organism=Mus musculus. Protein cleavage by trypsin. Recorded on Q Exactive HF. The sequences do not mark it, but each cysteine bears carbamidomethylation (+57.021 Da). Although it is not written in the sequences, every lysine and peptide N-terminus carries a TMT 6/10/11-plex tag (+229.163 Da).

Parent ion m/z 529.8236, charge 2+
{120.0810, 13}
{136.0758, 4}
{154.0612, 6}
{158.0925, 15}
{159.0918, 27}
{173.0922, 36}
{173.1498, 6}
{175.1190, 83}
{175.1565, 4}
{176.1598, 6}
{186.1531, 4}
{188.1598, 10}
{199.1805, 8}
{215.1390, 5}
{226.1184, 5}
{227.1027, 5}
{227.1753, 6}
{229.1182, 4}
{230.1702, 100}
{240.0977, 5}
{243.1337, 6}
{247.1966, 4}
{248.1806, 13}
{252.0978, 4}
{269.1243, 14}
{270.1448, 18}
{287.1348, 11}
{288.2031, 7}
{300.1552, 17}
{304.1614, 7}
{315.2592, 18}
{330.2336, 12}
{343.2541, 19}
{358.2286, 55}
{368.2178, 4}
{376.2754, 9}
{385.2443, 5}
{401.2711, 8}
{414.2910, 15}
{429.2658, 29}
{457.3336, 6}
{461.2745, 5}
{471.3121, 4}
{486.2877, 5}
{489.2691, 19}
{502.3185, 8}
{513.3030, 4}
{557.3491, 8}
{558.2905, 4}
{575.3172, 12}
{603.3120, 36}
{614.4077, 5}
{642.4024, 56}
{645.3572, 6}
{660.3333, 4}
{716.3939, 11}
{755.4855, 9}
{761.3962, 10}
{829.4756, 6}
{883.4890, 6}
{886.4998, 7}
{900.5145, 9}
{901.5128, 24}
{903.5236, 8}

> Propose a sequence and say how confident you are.
LADLIER, probable

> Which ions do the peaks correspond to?
| m/z | ion |
|---|---|
| 158.0925 | y1-NH3 |
| 175.1190 | y1 |
| 230.1702 | cleaved tag |
| 287.1348 | y2-NH3 |
| 300.1552 | internal-ADL |
| 304.1614 | y2 |
| 315.2592 | a1 |
| 343.2541 | b1 |
| 414.2910 | b2 |
| 513.3030 | y4-NH3 |
| 614.4077 | a4 |
| 642.4024 | b4 |
| 645.3572 | y5 |
| 716.3939 | y6 |
| 755.4855 | b5 |